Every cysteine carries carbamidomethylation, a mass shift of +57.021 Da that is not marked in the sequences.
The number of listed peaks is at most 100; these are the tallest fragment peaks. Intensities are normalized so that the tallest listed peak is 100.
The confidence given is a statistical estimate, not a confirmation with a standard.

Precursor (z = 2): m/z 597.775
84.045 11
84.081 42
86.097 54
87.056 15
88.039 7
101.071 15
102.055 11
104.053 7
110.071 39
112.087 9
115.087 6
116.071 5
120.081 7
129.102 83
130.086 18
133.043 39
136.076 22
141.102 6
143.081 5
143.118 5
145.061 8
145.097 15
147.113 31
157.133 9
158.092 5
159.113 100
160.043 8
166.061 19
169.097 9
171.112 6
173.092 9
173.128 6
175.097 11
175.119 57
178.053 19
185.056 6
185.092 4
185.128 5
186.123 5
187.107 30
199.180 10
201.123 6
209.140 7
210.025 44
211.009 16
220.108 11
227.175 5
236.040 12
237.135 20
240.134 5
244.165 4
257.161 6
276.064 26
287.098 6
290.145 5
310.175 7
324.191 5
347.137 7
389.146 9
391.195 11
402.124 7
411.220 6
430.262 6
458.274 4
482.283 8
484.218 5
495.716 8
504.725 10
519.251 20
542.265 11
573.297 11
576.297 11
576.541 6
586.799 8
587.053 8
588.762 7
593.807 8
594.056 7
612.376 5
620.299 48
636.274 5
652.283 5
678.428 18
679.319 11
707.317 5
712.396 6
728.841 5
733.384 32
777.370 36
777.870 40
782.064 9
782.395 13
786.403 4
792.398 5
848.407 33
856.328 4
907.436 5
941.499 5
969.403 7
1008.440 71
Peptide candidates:
* SVCDLTQTDR | confident
PTMs: only the fixed ones; Calculated mass: 1193.5347 Da; Precursor neutral mass: 1193.535 Da; Residues whose order the peaks leave open: S1-V2
Ions assigned:
* 175.119 = y1+ +R
* 290.145 = y2+ +D
* 391.195 = y3+ +T
* 519.251 = y4+ +Q
* 620.299 = y5+ +T
* 733.384 = y6+ +L
* 848.407 = y7+ +D
* 1008.440 = y8+ +C
* 504.725 = y8++
* 187.107 = b2+ +SV
* 347.137 = b3+ +C
* 158.092 = y1-NH3+
* 495.716 = y8-H2O++
* 169.097 = b2-H2O+
* 159.113 = a2+
* 588.762 = p-H2O++
* 389.146 = internal-CDL
* 84.045 = imm(Q-NH3)
* 86.097 = imm(L/I)
* 88.039 = imm(D)
* 101.071 = imm(Q)
* 112.087 = imm(R-NH3)
* 133.043 = imm(C(cam))

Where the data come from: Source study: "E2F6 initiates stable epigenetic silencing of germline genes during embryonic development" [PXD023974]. Organism(s): Mus musculus. Instrument for these spectra: Q Exactive Plus.